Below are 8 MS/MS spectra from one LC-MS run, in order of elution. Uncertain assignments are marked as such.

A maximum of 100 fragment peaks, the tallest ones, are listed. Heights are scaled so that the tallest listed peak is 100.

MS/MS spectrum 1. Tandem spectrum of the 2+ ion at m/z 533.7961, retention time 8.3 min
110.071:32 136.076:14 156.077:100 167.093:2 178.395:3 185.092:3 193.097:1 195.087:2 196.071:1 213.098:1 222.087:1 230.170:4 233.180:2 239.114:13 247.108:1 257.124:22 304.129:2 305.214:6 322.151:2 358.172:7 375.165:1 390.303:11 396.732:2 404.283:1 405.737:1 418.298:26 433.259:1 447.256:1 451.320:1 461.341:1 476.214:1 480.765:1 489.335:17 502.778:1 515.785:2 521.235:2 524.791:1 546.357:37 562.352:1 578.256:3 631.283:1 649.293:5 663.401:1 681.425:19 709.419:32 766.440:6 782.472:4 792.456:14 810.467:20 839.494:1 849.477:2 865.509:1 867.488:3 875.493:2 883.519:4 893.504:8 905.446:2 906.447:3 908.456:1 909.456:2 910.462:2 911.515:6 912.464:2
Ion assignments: 156.08 = y1 +H, 257.12 = y2 +T, 358.17 = y3 +T, 521.24 = y4 +Y, 578.26 = y5 +G, 649.29 = y6 +A, 418.30 = b1 +(tmtpro)-I, 489.34 = b2 +A, 546.36 = b3 +G, 709.42 = b4 +Y, 810.47 = b5 +T, 911.52 = b6 +T, 239.11 = y2-18, 631.28 = y6-18, 792.46 = b5-18, 893.50 = b6-18, 390.30 = a1, 461.34 = a2, 681.43 = a4, 782.47 = a5, 883.52 = a6, 524.79 = p-18(2+), 110.07 = H immonium, 136.08 = Y immonium, 305.21 = intact tag
Top hit: (tmtpro)-IAGYTTH
Match probability: 0.99
Cleavages seen: 6 of 6

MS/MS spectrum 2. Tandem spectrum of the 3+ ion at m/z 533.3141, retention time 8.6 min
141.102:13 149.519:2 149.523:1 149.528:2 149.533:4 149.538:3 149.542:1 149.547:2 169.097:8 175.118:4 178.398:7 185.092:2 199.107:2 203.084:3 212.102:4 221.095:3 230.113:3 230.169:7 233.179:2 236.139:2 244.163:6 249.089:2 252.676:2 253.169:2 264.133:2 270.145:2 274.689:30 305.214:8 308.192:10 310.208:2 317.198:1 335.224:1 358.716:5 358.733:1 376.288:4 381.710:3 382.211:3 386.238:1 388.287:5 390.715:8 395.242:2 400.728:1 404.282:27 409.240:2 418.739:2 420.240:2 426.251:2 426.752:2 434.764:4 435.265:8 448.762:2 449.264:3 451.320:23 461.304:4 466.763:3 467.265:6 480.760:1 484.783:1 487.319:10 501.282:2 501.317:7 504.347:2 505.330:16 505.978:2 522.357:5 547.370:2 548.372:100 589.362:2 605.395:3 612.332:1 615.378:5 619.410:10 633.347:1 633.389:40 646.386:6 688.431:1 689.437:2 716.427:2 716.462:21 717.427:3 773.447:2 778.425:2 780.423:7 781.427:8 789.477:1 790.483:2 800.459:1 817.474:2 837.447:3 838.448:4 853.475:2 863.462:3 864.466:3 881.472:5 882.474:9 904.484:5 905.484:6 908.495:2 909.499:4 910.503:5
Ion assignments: 451.32 = y1 +K(tmtpro), 548.37 = y2 +P, 274.69 = y2(2+), 619.41 = y3 +A, 310.21 = y3(2+), 716.46 = y4 +P, 358.73 = y4(2+), 404.28 = b1 +(tmtpro)-V, 505.33 = b2 +T, 633.39 = b3 +Q, 780.42 = b4 +M(ox), 881.47 = b5 +T, 487.32 = b2-18, 615.38 = b3-18, 716.43 = b4-64, 817.47 = b5-64, 863.46 = b5-18, 376.29 = a1, 605.40 = a3, 853.48 = a5, 141.10 = internal-PA-28, 169.10 = internal-PA, 199.11 = internal-TP, 212.10 = internal-TQ-18, 221.10 = internal-M(ox)T-28, 230.11 = internal-TQ, 249.09 = internal-M(ox)T, 270.15 = internal-TPA, 305.21 = intact tag, 717.43 = b4-64 iso1, 781.43 = b4 iso1, 864.47 = b5-18 iso1, 882.47 = b5 iso1
Top hit: (tmtpro)-VTQM(ox)TPAPK(tmtpro) via the M+1 peak
Match probability: 0.99
Cleavages seen: 8 of 8
Protein's organism: Saccharomyces cerevisiae

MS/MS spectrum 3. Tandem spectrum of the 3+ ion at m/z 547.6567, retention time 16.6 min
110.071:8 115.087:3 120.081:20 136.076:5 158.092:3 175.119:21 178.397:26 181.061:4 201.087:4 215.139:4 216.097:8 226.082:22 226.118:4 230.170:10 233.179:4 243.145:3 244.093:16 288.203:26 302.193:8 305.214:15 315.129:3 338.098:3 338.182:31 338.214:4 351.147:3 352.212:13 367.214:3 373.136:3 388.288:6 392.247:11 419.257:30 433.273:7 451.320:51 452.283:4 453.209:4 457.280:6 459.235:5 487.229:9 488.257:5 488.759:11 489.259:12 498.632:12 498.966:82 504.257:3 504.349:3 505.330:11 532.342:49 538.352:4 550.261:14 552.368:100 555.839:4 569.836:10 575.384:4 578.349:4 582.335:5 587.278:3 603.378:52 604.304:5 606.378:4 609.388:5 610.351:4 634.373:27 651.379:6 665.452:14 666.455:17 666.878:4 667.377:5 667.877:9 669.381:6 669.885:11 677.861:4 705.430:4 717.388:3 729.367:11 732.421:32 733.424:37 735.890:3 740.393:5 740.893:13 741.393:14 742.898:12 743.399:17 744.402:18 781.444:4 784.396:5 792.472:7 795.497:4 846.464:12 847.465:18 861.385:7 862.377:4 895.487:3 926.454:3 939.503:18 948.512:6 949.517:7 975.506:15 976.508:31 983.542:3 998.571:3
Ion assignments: 451.32 = y1 +K(tmtpro), 552.37 = y2 +T, 665.45 = y3 +I, 419.26 = b1 +(tmtpro)-N, 532.34 = b2 +L, 603.38 = b3 +A, 732.42 = b4 +E, 846.46 = b5 +N, 975.51 = b6 +E, 504.35 = a2, 575.38 = a3, 315.13 = internal-AEN, 373.14 = internal-ENE, 305.21 = intact tag, 666.46 = y3 iso1, 733.42 = b4 iso1, 847.47 = b5 iso1, 976.51 = b6 iso1
Top hit: (tmtpro)-NLAENEITK(tmtpro) via the M+1 peak
Match probability: 0.99
Cleavages seen: 8 of 8
Protein's organism: Saccharomyces cerevisiae

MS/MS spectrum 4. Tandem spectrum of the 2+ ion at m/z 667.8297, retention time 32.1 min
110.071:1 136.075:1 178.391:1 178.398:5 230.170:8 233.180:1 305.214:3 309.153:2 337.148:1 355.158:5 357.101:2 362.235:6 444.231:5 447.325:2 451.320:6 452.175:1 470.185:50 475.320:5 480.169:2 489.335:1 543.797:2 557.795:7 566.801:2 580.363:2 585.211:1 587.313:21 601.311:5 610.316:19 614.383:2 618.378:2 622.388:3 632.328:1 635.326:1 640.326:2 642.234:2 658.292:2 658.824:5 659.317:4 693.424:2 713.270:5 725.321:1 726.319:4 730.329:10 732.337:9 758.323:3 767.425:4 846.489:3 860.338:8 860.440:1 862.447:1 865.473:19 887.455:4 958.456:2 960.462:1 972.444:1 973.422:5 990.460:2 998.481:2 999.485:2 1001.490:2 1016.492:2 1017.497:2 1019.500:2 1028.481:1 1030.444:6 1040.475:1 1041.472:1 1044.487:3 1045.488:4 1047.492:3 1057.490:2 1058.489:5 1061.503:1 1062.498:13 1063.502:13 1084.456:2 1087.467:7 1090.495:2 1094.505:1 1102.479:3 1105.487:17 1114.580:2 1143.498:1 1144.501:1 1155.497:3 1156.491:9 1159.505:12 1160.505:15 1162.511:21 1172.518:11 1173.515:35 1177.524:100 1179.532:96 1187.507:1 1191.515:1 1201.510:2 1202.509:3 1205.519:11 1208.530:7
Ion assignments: 357.10 = y3 +NSD(na), 470.19 = y4 +I, 585.21 = y5 +D, 642.23 = y6 +G, 713.27 = y7 +A, 860.34 = y8 +F, 973.42 = y9 +I, 362.24 = b1 +(tmtpro)-G, 475.32 = b2 +I, 622.39 = b3 +F, 693.42 = b4 +A, 865.47 = b6 +GD, 452.18 = y4-18, 447.33 = a2, 658.82 = p-18(2+), 659.32 = p-17(2+), 305.21 = intact tag
Top hit: (tmtpro)-GIFAGDINSD and a sodium ion in place of a proton (+21.982 Da), position not fixed by the fragments
Match probability: 0.90
Protein's organism: Saccharomyces cerevisiae

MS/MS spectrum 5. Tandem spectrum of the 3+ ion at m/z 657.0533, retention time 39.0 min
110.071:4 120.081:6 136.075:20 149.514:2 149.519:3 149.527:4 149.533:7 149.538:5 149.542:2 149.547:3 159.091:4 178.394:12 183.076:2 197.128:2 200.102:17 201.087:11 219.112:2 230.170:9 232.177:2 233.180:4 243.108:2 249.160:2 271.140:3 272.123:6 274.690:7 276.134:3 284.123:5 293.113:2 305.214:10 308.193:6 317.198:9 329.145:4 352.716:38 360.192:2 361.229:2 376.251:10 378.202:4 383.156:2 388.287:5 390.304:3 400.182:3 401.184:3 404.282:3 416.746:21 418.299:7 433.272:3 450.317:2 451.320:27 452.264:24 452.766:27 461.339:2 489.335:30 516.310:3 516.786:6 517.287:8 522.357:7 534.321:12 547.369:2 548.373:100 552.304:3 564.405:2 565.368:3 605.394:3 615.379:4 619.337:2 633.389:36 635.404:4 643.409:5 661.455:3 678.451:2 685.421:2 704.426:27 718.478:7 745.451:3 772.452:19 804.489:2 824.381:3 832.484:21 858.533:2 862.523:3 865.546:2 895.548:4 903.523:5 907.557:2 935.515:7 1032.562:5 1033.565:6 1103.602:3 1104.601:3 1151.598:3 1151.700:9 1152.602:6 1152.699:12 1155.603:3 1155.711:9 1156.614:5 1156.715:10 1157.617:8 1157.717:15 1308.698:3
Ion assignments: 451.32 = y1 +K(tmtpro), 548.37 = y2 +P, 274.69 = y2(2+), 661.46 = y3 +I, 718.48 = y4 +G, 865.55 = y5 +F, 433.27 = b2 +(tmtpro)-GA, 534.32 = b3 +T, 633.39 = b4 +V, 704.43 = b5 +A, 832.48 = b6 +Q, 903.52 = b7 +A, 1032.56 = b8 +E, 1103.60 = b9 +A, 516.31 = b3-18, 615.38 = b4-18, 605.39 = a4, 804.49 = a6, 271.14 = internal-AQA, 272.12 = internal-AEA, 276.13 = internal-AFG, 329.15 = internal-QAE, 400.18 = internal-AQAE, 120.08 = F immonium, 305.21 = intact tag, 1033.57 = b8 iso1, 1104.60 = b9 iso1
Top hit: (tmtpro)-GATVAQAEAFGIPK(tmtpro) via the M+1 peak
Match probability: 0.98
Cleavages seen: 12 of 13
Protein's organism: Saccharomyces cerevisiae

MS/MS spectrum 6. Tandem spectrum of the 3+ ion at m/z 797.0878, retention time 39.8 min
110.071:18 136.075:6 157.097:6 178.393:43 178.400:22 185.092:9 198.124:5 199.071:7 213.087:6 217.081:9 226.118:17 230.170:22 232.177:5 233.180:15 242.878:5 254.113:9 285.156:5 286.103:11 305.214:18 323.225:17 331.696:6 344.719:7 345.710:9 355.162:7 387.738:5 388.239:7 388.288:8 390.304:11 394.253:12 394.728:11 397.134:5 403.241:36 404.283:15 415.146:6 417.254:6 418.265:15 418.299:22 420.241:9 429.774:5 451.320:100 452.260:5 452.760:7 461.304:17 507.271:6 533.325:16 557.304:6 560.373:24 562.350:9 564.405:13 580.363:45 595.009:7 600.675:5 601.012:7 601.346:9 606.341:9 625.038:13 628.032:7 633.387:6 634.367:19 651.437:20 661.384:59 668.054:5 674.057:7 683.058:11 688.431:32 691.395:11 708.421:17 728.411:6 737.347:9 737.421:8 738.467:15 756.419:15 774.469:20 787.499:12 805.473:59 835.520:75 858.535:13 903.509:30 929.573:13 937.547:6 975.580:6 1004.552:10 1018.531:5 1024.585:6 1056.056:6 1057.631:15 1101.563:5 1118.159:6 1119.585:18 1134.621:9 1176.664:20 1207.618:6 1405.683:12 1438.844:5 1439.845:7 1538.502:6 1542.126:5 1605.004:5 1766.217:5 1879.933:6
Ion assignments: 451.32 = y1 +K(tmtpro), 564.41 = y2 +L, 651.44 = y3 +S, 738.47 = y4 +S, 835.52 = y5 +P, 418.27 = y5(2+), 420.24 = b1 +(tmtpro)-D, 533.33 = b2 +L, 661.38 = b3 +Q, 774.47 = b4 +L, 903.51 = b5 +E, 1004.55 = b6 +T, 1119.59 = b7 +D, 633.39 = a3, 305.21 = intact tag
Top hit: (tmtpro)-DLQLETDSESMPSSLK(tmtpro) via the M+1 peak
Match probability: 0.99
Cleavages seen: 12 of 15
Protein's organism: Saccharomyces cerevisiae

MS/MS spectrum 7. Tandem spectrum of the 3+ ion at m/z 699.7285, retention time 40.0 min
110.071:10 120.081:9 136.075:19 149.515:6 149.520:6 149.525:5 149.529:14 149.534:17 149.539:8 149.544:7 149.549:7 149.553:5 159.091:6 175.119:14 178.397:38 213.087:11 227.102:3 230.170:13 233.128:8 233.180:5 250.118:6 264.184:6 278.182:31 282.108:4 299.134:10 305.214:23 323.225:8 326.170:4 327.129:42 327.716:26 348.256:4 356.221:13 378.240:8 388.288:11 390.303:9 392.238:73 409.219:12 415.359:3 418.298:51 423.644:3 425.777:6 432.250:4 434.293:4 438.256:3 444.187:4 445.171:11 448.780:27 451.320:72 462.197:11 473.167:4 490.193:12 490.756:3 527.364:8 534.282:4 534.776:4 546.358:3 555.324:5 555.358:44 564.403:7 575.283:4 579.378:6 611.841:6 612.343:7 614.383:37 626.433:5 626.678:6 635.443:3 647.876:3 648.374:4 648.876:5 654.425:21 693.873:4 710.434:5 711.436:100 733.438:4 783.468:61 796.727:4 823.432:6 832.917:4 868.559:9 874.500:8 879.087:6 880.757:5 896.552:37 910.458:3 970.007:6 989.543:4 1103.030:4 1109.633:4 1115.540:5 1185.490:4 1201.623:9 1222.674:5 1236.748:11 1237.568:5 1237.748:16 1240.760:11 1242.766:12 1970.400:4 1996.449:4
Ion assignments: 451.32 = y1 +K(tmtpro), 614.38 = y2 +Y, 711.44 = y3 +P, 356.22 = y3(2+), 874.50 = y4 +Y, 418.30 = b1 +(tmtpro)-L, 555.36 = b2 +H, 278.18 = b2(2+), 654.43 = b3 +V, 327.72 = b3(2+), 783.47 = b4 +E, 392.24 = b4(2+), 896.55 = b5 +L, 448.78 = b5(2+), 1222.67 = b8 +PDN, 611.84 = b8(2+), 823.43 = b11(2+) +YPY, 434.29 = y1-17, 390.30 = a1, 527.36 = a2, 626.43 = a3, 868.56 = a5, 213.09 = internal-PD, 326.17 = internal-LPD, 327.13 = internal-PDN, 490.19 = internal-PDNY, 110.07 = H immonium, 136.08 = Y immonium, 305.21 = intact tag, 612.34 = b8(2+) iso1
Top hit: (tmtpro)-LHVELPDNYPYK(tmtpro) via the M+1 peak
Match probability: 0.99
Cleavages seen: 9 of 11
Protein's organism: Saccharomyces cerevisiae

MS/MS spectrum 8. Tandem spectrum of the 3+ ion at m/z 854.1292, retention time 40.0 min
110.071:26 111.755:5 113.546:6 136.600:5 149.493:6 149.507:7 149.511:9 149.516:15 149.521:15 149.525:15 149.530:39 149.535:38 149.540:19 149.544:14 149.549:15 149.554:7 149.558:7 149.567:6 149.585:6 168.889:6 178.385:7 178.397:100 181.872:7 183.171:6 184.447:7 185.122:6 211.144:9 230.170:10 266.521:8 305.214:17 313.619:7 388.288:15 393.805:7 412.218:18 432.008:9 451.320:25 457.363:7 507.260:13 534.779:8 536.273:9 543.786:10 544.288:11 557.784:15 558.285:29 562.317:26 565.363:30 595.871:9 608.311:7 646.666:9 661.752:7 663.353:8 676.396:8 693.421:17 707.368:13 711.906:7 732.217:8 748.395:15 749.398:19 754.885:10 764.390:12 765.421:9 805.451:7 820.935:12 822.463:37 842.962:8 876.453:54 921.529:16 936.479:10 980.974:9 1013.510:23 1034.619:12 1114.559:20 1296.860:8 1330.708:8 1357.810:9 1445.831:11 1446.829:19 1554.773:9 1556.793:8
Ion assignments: 451.32 = y1 +K(tmtpro), 565.36 = y2 +N, 693.42 = y3 +Q, 822.46 = y4 +E, 921.53 = y5 +V, 1034.62 = y6 +L, 842.96 = y12(2+), 562.32 = b2 +(tmtpro)-QE, 748.40 = b3 +W, 876.45 = b4 +Q, 1013.51 = b5 +H, 507.26 = b5(2+), 1114.56 = b6 +T, 557.78 = b6(2+), 676.40 = y3-17, 765.42 = y11-18(2+), 110.07 = H immonium, 305.21 = intact tag
Top hit: (tmtpro)-QEWQHTPLSN(deam)LVEQNK(tmtpro)
Match probability: 0.55
Next best: (tmtpro)-QEWQHTPLSNLVEQNK(tmtpro) via the M+1 peak [0.30]
The extra dalton could be deamidation or an isotope peak.
Protein's organism: Saccharomyces cerevisiae

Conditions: Species sampled: Saccharomyces cerevisiae. The study profiles proteome and phosphoproteome changes during S-phase progression and mitotic arrest in budding yeast. Triplicate cultures were synchronized in G1 with alpha factor and released into fresh medium (harvested at 30 and 40 min, early and late S-phase) or into nocodazole (harvested at 90 min, mitotic arrest). Samples were multiplexed with TMT isobaric tags. Experimental condition: strain: W303; material: cells; genotype: wild type; medium: YEPD (yeast extract, peptone, glucose); method: TMT isobaric labelling. Digestion enzyme: trypsin. Fragmentation technique: HCD.